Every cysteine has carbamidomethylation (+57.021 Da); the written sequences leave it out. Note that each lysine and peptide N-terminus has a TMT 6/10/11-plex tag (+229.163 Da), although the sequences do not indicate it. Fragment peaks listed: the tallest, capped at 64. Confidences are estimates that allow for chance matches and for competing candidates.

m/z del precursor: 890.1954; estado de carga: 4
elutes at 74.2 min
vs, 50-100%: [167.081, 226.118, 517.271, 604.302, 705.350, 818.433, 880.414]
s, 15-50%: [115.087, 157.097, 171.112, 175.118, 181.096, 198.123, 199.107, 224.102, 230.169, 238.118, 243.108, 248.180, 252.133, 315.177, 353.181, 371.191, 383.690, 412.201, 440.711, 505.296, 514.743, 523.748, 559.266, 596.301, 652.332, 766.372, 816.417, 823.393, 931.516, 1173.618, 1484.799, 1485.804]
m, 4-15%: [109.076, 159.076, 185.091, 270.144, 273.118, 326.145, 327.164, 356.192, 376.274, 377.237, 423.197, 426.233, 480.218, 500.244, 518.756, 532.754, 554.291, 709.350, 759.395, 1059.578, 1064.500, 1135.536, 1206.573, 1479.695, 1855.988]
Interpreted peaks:
int PS-CO 157.10
int SA 159.08
int PS-H2O 167.08
int TP-CO 171.11
y1 175.12
int TP-H2O 181.10
int PS 185.09
int PQ-CO 198.12
int TP 199.11
int PQ 226.12
tag ion 230.17
int NQ 243.11
int PTA-H2O 252.13
int PTA 270.14
int GGGT 273.12
y3-H2O 315.18
int TPQ 327.16
y7^2 353.18
int LNQ 356.19
int PTAT 371.19
b1 377.24
int PTLN 426.23
y5-NH3 500.24
b3 505.30
y5 517.27
int PTLNQ 554.29
int PQPTAT 596.30
y6 604.30
b4 652.33
y7 705.35
b5 709.35
b7-CH4SO 759.40
b6 766.37
b8-CH4SO 816.42
y8 818.43
b7 823.39
b8 880.41
y9 931.52
y10 1059.58
b10 1064.50
b11 1135.54
y11 1173.62
b12 1206.57
y14 1484.80
y14 13C 1485.80
Assignment: FGAM[+15.9949]GGGGPSAAGGGTPQPTATPTLNQLLTSPSSAR [99%]
PTMs: oxidation on M4
Calculated monoisotopic mass: 3556.7783 Da
Share of listed intensity explained: 79%
Bonds covered: 19 of 35
Protein: AT-rich interactive domain-containing protein 1A (Arid1a, A2BH40)
Protein positions: 272-307
Protein's organism: Mus musculus
Observed mass: 3556.752 Da
Order not shown by the fragments: G2-A3, P9-S10, G13-T22, P23-L25, P32-A35

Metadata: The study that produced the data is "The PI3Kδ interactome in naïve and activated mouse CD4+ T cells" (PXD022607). Biological source: Mus musculus. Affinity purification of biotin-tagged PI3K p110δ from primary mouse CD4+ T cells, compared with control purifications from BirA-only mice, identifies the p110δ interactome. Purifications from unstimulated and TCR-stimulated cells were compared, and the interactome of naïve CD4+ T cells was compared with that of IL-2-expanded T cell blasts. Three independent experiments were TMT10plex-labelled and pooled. The sample: material: CD4+ T cell blasts; extract: streptavidin affinity purification; mixed: p110δ-AviTag vs control pull-down, unstimulated vs TCR-stimulated. Proteins were proteolysed with trypsin. Fragmentation: HCD; instrument: Q Exactive Plus.